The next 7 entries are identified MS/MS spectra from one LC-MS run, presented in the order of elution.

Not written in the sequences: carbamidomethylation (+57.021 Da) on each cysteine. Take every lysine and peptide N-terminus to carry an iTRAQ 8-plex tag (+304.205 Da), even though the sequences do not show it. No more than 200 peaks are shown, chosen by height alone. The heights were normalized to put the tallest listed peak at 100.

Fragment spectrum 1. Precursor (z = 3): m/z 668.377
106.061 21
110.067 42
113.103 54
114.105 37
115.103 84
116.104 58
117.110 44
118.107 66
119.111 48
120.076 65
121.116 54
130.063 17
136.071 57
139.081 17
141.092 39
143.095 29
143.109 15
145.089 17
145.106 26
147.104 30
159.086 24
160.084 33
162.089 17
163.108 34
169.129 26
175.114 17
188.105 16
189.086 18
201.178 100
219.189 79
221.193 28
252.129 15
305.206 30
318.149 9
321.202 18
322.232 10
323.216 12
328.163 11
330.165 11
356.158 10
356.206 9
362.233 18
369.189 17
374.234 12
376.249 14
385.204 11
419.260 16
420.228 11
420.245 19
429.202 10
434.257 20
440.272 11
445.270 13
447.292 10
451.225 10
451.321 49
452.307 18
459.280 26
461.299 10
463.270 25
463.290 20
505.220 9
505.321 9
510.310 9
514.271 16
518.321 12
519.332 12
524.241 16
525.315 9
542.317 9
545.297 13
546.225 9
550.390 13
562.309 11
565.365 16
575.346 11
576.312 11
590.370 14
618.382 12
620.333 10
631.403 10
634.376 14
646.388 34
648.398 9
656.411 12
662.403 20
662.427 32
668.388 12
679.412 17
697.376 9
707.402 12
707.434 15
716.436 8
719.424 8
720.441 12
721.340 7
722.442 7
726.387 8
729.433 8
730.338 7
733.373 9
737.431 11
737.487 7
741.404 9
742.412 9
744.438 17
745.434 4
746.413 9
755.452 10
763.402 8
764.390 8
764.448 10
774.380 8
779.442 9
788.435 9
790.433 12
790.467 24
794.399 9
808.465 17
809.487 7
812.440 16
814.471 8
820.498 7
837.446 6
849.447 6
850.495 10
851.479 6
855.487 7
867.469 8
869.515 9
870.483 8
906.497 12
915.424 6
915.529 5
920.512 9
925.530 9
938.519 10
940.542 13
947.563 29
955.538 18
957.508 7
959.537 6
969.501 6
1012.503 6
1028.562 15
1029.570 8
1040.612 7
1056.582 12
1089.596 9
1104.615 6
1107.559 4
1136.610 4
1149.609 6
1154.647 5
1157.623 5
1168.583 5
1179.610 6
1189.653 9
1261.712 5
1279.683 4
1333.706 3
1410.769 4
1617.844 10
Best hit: NVGAPATYIAQVQNPR
Estimated confidence: 90%
Mods: only the fixed ones
Share of listed intensity explained: 23%
Order not fixed by the main ion series: P5-A6, Q11-V12, Q13-R16
Explained peaks: 514.271: y4; 741.404: y6; 812.440: y7; 925.530: y8; 463.270: y8^2; 1189.653: y10; 419.260: b1; 518.321: b2; 575.346: b3; 646.388: b4; 814.471: b6; 915.529: b7; 369.189: y3-17; 1410.769: y13-18; 113.103: reporter; 114.105: reporter; 115.103: reporter; 116.104: reporter; 117.110: reporter; 118.107: reporter; 119.111: reporter; 121.116: reporter

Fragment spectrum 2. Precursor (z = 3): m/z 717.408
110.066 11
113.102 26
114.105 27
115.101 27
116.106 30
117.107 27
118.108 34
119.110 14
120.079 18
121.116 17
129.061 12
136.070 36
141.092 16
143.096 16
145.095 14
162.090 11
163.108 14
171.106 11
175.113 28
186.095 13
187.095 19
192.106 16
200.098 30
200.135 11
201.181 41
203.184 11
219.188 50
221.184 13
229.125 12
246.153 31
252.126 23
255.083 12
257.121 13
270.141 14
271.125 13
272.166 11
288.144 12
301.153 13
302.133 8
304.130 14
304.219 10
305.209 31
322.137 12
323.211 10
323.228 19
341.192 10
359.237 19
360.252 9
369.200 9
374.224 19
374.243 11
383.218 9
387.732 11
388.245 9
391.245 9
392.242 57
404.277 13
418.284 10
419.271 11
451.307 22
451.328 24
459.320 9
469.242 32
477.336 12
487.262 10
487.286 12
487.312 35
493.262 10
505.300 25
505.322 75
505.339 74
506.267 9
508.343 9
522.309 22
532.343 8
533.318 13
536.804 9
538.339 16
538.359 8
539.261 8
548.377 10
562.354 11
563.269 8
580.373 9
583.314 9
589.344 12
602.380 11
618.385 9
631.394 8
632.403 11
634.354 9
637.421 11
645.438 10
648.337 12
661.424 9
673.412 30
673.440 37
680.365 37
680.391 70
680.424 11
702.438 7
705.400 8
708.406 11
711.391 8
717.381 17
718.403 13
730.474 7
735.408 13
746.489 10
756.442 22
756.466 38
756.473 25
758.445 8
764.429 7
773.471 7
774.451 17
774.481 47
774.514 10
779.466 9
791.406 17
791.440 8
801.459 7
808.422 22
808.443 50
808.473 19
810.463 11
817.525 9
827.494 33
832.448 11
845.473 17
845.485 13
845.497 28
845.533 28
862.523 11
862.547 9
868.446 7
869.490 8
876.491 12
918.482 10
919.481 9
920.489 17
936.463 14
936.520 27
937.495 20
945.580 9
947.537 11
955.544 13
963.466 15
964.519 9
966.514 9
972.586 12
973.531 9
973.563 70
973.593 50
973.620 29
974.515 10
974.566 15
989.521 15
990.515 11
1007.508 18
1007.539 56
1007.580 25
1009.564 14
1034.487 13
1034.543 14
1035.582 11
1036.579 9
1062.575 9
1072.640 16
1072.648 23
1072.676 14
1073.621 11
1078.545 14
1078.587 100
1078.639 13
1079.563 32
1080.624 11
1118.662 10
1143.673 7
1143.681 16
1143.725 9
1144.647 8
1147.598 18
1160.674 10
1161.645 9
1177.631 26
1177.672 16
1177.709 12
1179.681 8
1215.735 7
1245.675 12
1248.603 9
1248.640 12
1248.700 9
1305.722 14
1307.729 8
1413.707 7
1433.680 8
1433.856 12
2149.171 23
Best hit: SLPATAQVAAQQGTYLAR
Estimated confidence: 99%
Mods: only the fixed ones
Share of listed intensity explained: 30%
Order not fixed by the main ion series: A10-Q11, G13-T14, A17-R18
Explained peaks: 246.153: y2; 359.237: y3; 522.309: y4; 680.365: y6; 808.422: y7; 1007.539: y9; 1078.545: y10; 1177.631: y11; 392.242: b1; 505.322: b2; 602.380: b3; 673.412: b4; 774.481: b5; 845.497: b6; 973.563: b7; 1072.640: b8; 1143.681: b9; 229.125: y2-17; 791.406: y7-17; 918.482: y8-18; 989.521: y9-18; 487.312: b2-18; 756.466: b5-18; 827.494: b6-18; 955.544: b7-18; 477.336: a2; 711.391: parent-18^3; 270.141: int PAT; 322.137: int GTY; 305.209: intact tag; 113.102: reporter; 114.105: reporter; 115.101: reporter; 116.106: reporter; 117.107: reporter; 118.108: reporter; 119.110: reporter; 121.116: reporter; 919.481: y8-18 13C

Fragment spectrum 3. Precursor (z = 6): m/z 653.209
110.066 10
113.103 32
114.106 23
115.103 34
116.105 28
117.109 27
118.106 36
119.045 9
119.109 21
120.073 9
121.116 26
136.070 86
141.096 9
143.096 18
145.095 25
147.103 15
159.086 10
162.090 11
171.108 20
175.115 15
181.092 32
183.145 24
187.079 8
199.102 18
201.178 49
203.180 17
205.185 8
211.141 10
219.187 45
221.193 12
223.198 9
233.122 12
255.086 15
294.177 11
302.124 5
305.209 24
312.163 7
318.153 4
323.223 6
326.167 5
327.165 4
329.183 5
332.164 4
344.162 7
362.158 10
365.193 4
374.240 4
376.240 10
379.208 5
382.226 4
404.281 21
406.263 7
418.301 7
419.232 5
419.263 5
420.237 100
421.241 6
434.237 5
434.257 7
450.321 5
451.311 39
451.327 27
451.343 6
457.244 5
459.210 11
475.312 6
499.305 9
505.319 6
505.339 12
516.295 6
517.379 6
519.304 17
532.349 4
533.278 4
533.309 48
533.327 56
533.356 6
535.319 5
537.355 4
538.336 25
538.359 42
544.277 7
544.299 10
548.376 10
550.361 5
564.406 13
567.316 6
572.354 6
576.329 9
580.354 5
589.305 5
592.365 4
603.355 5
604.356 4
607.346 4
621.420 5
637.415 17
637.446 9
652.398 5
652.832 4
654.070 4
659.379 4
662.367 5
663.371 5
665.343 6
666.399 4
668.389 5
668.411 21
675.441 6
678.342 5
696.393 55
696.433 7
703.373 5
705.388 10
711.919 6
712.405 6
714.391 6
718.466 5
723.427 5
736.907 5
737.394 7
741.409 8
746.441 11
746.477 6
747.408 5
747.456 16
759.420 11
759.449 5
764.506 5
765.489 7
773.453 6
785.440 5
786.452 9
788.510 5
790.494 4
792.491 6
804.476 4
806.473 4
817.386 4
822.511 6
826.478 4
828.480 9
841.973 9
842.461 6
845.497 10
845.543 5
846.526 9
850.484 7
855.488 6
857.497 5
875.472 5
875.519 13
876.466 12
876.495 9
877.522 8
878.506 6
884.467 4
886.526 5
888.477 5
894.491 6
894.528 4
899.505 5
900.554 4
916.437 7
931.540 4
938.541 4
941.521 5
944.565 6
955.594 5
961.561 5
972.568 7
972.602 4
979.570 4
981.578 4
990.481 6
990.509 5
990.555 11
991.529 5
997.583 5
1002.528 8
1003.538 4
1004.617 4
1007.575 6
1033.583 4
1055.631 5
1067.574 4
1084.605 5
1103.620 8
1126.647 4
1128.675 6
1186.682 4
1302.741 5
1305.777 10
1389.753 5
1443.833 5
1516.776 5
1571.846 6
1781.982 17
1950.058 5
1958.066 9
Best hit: DLYPTLPLPQRPADDKPYVPTYQVSK
Estimated confidence: 90%
Mods: only the fixed ones
Share of listed intensity explained: 29%
Order not fixed by the main ion series: P4-T5, P7-D14, D15-V19, P20-Y22
Explained peaks: 451.311: y1; 538.359: y2; 637.415: y3; 765.489: y4; 1126.647: y7; 420.237: b1; 533.327: b2; 696.393: b3; 894.491: b5; 1007.575: b6; 941.521: b14^2; 747.456: y4-18; 374.240: y4-18^2; 876.466: b5-18; 990.509: b15-17^2; 505.319: a2; 668.389: a3; 457.244: int PYVP; 665.343: int PQRPAD; 792.491: int KPYV; 113.103: reporter; 114.106: reporter; 115.103: reporter; 116.105: reporter; 117.109: reporter; 118.106: reporter; 119.109: reporter; 121.116: reporter; 421.241: b1 13C

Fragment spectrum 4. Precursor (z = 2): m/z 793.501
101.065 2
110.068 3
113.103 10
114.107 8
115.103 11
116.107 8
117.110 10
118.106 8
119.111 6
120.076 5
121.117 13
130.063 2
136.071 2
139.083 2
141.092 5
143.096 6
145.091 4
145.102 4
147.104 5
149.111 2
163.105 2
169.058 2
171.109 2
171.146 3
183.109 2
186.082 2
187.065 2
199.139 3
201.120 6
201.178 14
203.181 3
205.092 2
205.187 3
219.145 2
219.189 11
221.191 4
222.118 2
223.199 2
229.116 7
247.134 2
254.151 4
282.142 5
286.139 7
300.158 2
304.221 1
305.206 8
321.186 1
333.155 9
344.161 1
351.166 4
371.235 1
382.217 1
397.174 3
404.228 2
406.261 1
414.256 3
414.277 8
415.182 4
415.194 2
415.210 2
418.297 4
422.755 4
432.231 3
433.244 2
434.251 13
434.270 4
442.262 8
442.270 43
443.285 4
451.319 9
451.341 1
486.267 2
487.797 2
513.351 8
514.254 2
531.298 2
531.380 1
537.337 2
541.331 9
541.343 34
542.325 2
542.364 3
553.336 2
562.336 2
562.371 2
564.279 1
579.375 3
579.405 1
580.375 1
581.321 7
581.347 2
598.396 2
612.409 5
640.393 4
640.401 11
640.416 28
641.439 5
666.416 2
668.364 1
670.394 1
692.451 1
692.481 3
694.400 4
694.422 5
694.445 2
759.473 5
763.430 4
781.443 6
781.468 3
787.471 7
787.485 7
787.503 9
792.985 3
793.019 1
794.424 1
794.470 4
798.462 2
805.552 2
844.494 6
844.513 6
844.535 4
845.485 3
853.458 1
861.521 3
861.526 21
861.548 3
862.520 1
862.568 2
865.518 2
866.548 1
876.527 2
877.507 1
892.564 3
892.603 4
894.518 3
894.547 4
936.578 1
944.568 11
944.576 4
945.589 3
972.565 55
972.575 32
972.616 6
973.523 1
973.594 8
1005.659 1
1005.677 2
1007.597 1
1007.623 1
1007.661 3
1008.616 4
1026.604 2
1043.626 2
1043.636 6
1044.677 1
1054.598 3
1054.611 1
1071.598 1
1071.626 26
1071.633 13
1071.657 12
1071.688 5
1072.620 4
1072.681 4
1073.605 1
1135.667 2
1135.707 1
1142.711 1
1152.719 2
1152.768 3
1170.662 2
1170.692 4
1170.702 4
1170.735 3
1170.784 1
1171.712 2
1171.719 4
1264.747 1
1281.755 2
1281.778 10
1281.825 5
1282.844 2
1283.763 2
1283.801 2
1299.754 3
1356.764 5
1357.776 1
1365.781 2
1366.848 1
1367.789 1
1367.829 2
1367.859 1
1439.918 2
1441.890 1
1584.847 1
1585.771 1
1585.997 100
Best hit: EFLSIIQK
Estimated confidence: 90%
Mods: only the fixed ones
Share of listed intensity explained: 14%
Order not fixed by the main ion series: none
Explained peaks: 451.319: y1; 579.375: y2; 692.451: y3; 805.552: y4; 892.564: y5; 1005.659: y6; 1152.719: y7; 434.251: b1; 581.321: b2; 694.400: b3; 781.443: b4; 894.518: b5; 1007.597: b6; 1135.667: b7; 562.336: y2-17; 1135.707: y7-17; 763.430: b4-18; 406.261: a1; 553.336: a2; 666.416: a3; 113.103: reporter; 114.107: reporter; 115.103: reporter; 116.107: reporter; 117.110: reporter; 118.106: reporter; 119.111: reporter; 121.117: reporter; 580.375: y2 13C

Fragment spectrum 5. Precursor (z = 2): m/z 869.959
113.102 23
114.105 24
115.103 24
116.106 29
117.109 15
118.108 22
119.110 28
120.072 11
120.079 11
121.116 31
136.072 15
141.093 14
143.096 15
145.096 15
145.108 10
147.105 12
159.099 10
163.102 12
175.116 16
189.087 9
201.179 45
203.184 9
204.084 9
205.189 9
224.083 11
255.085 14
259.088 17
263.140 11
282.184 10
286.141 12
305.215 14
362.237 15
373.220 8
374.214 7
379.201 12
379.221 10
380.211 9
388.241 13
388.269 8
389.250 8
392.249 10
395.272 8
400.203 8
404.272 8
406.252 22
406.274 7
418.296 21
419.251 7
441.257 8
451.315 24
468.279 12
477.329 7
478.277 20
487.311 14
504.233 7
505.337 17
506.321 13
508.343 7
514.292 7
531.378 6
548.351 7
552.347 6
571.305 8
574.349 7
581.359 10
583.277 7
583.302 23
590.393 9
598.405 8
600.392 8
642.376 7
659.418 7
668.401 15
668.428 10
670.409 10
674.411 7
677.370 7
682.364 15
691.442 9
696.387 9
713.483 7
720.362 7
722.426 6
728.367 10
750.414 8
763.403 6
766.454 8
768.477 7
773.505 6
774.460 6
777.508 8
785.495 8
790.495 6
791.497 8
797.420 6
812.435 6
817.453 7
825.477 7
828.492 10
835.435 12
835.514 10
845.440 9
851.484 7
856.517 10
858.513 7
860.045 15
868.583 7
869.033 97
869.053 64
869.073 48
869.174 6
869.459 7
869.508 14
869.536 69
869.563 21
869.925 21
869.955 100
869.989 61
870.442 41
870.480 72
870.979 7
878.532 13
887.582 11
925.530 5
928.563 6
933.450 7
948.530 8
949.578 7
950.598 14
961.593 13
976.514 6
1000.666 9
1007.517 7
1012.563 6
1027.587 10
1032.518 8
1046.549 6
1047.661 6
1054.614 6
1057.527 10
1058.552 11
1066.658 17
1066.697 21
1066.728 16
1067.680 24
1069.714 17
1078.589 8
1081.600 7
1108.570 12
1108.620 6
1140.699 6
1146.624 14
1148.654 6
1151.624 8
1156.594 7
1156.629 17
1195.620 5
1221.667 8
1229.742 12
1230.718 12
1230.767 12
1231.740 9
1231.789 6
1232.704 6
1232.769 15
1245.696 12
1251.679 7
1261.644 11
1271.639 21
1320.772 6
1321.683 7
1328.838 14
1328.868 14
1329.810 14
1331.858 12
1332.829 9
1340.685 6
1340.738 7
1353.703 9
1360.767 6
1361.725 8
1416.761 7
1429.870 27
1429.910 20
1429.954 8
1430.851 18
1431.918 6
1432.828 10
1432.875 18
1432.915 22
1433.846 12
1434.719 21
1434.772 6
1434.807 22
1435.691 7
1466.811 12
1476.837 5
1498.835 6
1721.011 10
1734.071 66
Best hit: YDVYMGIDVFGR
Estimated confidence: 90%
Mods: only the fixed ones
Share of listed intensity explained: 12%
Order not fixed by the main ion series: G6-D8, V9-G11
Explained peaks: 175.116: y1; 478.277: y4; 763.403: y7; 1057.527: y9; 1156.594: y10; 468.279: b1; 583.302: b2; 682.364: b3; 845.440: b4; 305.215: intact tag; 113.102: reporter; 114.105: reporter; 115.103: reporter; 116.106: reporter; 117.109: reporter; 118.108: reporter; 119.110: reporter; 121.116: reporter

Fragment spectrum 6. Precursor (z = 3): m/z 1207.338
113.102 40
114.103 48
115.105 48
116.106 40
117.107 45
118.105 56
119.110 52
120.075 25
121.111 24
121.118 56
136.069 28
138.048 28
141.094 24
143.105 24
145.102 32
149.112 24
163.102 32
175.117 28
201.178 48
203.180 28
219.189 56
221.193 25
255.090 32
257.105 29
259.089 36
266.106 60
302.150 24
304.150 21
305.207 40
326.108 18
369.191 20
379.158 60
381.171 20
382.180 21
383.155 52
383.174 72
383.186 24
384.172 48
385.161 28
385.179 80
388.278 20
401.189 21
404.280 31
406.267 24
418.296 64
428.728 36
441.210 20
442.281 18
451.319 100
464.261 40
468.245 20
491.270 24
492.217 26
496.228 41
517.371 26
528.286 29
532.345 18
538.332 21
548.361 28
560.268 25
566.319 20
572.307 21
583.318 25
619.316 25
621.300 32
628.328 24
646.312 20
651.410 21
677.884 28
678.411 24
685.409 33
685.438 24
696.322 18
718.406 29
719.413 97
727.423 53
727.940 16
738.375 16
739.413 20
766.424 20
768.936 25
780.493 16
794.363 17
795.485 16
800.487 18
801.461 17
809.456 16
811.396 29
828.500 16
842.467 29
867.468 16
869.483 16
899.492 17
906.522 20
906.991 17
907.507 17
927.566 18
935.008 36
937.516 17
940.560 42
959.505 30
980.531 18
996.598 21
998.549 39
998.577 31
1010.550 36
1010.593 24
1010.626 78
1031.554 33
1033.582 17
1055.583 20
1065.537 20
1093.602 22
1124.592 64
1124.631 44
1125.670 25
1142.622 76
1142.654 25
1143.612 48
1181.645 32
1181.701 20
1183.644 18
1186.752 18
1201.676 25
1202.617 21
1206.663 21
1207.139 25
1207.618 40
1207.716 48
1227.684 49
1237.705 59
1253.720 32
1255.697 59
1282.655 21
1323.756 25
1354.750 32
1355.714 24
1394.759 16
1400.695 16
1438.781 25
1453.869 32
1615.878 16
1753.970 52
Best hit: IWDHAAGSIVVTEAGGIVTDAAGNPLDFSK
Estimated confidence: 99%
Mods: only the fixed ones
Share of listed intensity explained: 35%
Order not fixed by the main ion series: W2-D3, T12-E13, A14-G16, I17-T19, P25-D27, F28-S29
Explained peaks: 451.319: y1; 685.409: y3; 1010.593: y6; 1124.631: y7; 1181.645: y8; 1323.756: y10; 1438.781: y11; 418.296: b1; 719.413: b3; 428.728: b4^2; 464.261: b5^2; 998.549: b6; 1055.583: b7; 528.286: b7^2; 1142.622: b8; 1255.697: b9; 628.328: b9^2; 1354.750: b10; 677.884: b10^2; 727.423: b11^2; 842.467: b13^2; 935.008: b16^2; 867.468: y14-18^2; 980.531: b6-18; 1124.592: b8-18; 718.406: b11-18^2; 768.936: b12-18^2; 1227.684: a9; 113.102: reporter; 114.103: reporter; 115.105: reporter; 116.106: reporter; 117.107: reporter; 118.105: reporter; 119.110: reporter; 121.111: reporter; 121.118: reporter

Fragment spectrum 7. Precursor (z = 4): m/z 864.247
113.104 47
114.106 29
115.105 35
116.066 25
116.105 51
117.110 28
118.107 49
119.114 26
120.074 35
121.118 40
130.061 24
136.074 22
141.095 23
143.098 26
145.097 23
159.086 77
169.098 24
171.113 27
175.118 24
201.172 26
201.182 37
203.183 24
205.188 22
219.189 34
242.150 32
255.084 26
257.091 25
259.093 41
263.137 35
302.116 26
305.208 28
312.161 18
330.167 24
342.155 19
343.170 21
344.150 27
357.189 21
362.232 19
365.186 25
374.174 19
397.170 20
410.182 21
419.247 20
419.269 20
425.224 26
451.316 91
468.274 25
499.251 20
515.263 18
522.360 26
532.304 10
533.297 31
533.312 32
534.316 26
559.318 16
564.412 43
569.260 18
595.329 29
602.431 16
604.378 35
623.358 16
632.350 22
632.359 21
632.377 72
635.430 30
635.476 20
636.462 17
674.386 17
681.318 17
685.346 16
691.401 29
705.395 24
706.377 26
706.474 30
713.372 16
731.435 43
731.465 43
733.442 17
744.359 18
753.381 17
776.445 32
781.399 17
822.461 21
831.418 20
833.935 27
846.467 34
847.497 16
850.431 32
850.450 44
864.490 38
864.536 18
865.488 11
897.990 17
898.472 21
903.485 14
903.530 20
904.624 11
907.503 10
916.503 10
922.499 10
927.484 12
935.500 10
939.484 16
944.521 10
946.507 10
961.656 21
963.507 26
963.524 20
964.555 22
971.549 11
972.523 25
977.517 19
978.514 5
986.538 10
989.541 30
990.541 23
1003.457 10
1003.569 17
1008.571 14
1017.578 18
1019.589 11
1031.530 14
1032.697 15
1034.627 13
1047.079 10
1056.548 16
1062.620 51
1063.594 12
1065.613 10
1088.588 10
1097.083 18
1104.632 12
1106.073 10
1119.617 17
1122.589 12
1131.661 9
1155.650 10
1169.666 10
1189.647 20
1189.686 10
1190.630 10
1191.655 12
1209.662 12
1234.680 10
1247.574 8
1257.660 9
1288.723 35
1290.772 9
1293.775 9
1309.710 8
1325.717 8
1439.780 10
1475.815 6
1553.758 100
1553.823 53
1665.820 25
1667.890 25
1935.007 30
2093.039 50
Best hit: YGTSHLVFNDDIQGTASVVLAGVVAALK
Estimated confidence: 90%
Mods: only the fixed ones
Share of listed intensity explained: 22%
Order not fixed by the main ion series: G2-S4, V7-F8, N9-D11, Q13-G22
Explained peaks: 451.316: y1; 564.412: y2; 635.430: y3; 706.474: y4; 904.624: y6; 468.274: b1; 713.372: b4; 850.431: b5; 963.524: b6; 1209.662: b8; 1553.758: b11; 833.935: b12^2; 1191.655: b8-18; 2093.039: b17-18; 136.074: imm. Y; 113.104: reporter; 114.106: reporter; 115.105: reporter; 116.105: reporter; 117.110: reporter; 118.107: reporter; 119.114: reporter; 121.118: reporter

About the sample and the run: The sample was sourced from Arachis hypogaea. The sample: run type: fraction series; material: shell; extract: high-pH reversed-phase peptide fraction; itraq channels: mixed treatment conditions. Enzymatic digestion was performed using trypsin. The spectra were recorded on TripleTOF 5600.